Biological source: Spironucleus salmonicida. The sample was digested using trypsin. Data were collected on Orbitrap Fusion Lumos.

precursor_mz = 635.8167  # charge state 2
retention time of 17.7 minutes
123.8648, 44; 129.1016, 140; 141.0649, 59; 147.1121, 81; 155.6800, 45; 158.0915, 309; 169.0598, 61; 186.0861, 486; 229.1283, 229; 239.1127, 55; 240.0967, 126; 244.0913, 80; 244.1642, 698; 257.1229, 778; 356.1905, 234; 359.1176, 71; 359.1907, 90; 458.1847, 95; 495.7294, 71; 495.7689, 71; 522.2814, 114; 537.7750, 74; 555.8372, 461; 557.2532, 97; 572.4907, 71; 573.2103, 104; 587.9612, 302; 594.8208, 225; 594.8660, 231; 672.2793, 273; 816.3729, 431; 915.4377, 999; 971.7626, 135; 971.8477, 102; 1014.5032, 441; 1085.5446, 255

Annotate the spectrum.
129.10: y1-18
147.11: y1
158.09: a2
169.06: b2-17
186.09: b2
229.13: a3
239.11: b3-18
240.10: b3-17
244.09: internal-NE
244.16: y2
257.12: b3
356.19: b4
359.12: internal-NED
359.19: y3
458.18: internal-VNED
816.37: y7
915.44: y8
1014.50: y9
1085.54: y10

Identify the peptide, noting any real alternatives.
NAAVVNEDVDPK 0.99

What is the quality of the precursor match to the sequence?
The computed m/z is 635.8173; the error is therefore -1.0 ppm.

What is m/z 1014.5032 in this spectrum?
You are looking at y9 at m/z 1014.5032, which corresponds to the last 9 residues (VVNEDVDPK), charge 1+.

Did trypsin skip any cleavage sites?
No missed sites.

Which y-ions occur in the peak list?
y1, y2, y3, y7, y8, y9 and y10.